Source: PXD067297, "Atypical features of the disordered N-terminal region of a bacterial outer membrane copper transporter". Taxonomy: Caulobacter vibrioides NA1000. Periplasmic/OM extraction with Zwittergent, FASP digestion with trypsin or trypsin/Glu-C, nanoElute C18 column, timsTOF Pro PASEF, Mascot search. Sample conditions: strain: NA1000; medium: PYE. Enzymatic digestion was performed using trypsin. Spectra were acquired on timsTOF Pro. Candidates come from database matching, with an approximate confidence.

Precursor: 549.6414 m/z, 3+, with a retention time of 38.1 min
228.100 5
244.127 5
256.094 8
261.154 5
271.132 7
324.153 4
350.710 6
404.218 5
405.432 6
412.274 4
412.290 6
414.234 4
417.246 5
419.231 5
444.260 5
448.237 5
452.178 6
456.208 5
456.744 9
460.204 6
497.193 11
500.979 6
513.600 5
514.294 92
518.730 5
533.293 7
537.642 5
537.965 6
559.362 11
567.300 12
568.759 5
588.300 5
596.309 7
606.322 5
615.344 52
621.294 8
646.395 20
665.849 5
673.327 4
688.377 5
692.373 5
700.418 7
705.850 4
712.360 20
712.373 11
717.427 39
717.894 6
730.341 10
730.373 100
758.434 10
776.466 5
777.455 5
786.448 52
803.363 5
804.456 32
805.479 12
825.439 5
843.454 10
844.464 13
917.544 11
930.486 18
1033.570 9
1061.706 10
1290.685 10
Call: KVAIFSASIDTPIER - 50% / KVALFSASIDTPIER - 50%
I/L variants: identical fragment masses.
Fragment matches, assuming the first:
228.100 5 n/a
244.127 5 n/a
256.094 8 n/a
261.154 5 n/a
271.132 7 n/a
324.153 4 n/a
350.710 6 n/a
404.218 5 n/a
405.432 6 n/a
412.274 4 n/a
412.290 6 b4+
414.234 4 n/a
417.246 5 y3+
419.231 5 n/a
444.260 5 n/a
448.237 5 n/a
452.178 6 n/a
456.208 5 n/a
456.744 9 y8-H2O++
460.204 6 n/a
497.193 11 n/a
500.979 6 n/a
513.600 5 n/a
514.294 92 y4+
518.730 5 n/a
533.293 7 n/a
537.642 5 n/a
537.965 6 n/a
559.362 11 b5+
567.300 12 n/a
568.759 5 n/a
588.300 5 n/a
596.309 7 n/a
606.322 5 n/a
615.344 52 y5+
621.294 8 n/a
646.395 20 b6+
665.849 5 y12-H2O++
673.327 4 n/a
688.377 5 n/a
692.373 5 n/a
700.418 7 n/a
705.850 4 n/a
712.360 20 y6-H2O+
712.373 11 n/a
717.427 39 b7+
717.894 6 n/a
730.341 10 n/a
730.373 100 y6+
758.434 10 n/a
776.466 5 a8+
777.455 5 n/a
786.448 52 b8-H2O+
803.363 5 n/a
804.456 32 b8+
805.479 12 n/a
825.439 5 y7-H2O+
843.454 10 y7+
844.464 13 n/a
917.544 11 b9+
930.486 18 y8+
1033.570 9 n/a
1061.706 10 n/a
1290.685 10 n/a